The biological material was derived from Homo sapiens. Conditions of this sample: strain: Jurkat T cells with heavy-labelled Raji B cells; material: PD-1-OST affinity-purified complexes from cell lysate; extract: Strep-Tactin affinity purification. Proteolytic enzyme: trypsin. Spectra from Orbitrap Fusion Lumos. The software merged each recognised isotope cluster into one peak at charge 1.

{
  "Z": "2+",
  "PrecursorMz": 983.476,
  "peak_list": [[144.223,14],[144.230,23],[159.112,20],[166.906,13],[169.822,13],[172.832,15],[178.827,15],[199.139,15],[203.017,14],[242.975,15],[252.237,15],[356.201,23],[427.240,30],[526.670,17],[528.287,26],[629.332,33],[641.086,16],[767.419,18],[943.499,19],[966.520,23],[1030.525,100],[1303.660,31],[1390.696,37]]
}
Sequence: SVSSQSSSSVSSQVTTAGSGK(+8.01), good
Elemental formula: C70[13C]6H132N22[15N]2O36
Theoretical neutral mass: 1964.9378 Da
Explained intensity: 59%
Bonds covered: 8 of 20
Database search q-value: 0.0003
Taxon: Homo sapiens
Precursor neutral mass: 1964.937 Da
Order not shown by the fragments: S1-S6, S8-V10, S12-V14, G18-K21
Ion assignments:
159.11  a(2)
356.20  y(4)
427.24  y(5)
528.29  y(6)
629.33  y(7)
943.50  y(10)
1030.53  y(11)
1303.66  y(14)
1390.70  y(15)